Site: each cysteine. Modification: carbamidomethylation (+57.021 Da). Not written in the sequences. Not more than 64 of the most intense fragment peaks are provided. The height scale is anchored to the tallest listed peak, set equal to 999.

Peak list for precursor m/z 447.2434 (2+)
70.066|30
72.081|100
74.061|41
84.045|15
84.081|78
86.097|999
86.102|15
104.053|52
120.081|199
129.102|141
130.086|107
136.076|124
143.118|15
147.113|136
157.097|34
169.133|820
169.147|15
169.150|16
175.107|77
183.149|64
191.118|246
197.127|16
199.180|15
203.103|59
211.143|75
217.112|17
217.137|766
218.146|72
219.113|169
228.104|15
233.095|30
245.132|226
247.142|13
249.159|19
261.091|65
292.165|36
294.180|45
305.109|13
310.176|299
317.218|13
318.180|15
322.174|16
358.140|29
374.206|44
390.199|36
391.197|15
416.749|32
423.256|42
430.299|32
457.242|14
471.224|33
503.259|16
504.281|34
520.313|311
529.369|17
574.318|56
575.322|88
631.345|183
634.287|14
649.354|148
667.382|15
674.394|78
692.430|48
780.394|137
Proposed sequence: LMEPIYK, probability 99%
Modified residues: none
Elemental formula: C42H68N8O11S
Calculated mass: 892.4728 Da
Error: -0.6 ppm
Explained intensity: 62%
Backbone bonds with an ion: 6 of 6
Source protein: Tr-type G domain-containing protein (PSYICH_LOCUS7220, A0A9P0CXX5)
Protein positions: 726-732
Order not fixed by the main ion series: none
Peak labels:
70.066|30 <immonium P>
72.081|100 <unassigned>
74.061|41 <unassigned>
84.045|15 <immonium E-H2O>
84.081|78 <immonium K-NH3>
86.097|999 <immonium L/I>
86.102|15 <unassigned>
104.053|52 <immonium M>
120.081|199 <unassigned>
129.102|141 <y1-H2O>
130.086|107 <y1-NH3>
136.076|124 <immonium Y>
143.118|15 <unassigned>
147.113|136 <y1>
157.097|34 <unassigned>
169.133|820 <unassigned>
169.147|15 <unassigned>
169.150|16 <unassigned>
175.107|77 <unassigned>
183.149|64 <int(PI-CO)>
191.118|246 <unassigned>
197.127|16 <unassigned>
199.180|15 <unassigned>
203.103|59 <unassigned>
211.143|75 <int(PI)>
217.112|17 <unassigned>
217.137|766 <a2>
218.146|72 <unassigned>
219.113|169 <unassigned>
228.104|15 <unassigned>
233.095|30 <int(ME-CO)>
245.132|226 <b2>
247.142|13 <unassigned>
249.159|19 <unassigned>
261.091|65 <int(ME)>
292.165|36 <y2-H2O>
294.180|45 <unassigned>
305.109|13 <unassigned>
310.176|299 <y2>
317.218|13 <unassigned>
318.180|15 <unassigned>
322.174|16 <unassigned>
358.140|29 <int(MEP)>
374.206|44 <int(PIY)>
390.199|36 <unassigned>
391.197|15 <unassigned>
416.749|32 <unassigned>
423.256|42 <y3>
430.299|32 <unassigned>
457.242|14 <unassigned>
471.224|33 <b4>
503.259|16 <unassigned>
504.281|34 <unassigned>
520.313|311 <y4>
529.369|17 <unassigned>
574.318|56 <unassigned>
575.322|88 <unassigned>
631.345|183 <y5-H2O>
634.287|14 <unassigned>
649.354|148 <y5>
667.382|15 <unassigned>
674.394|78 <unassigned>
692.430|48 <unassigned>
780.394|137 <y6>

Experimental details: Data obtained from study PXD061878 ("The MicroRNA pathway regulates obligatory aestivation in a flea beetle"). Species sampled: Psylliodes chrysocephalus. The sample: material: whole body, adult females (pool of 4). Proteolysis: trypsin. Recorded with HCD fragmentation (instrument: Q Exactive).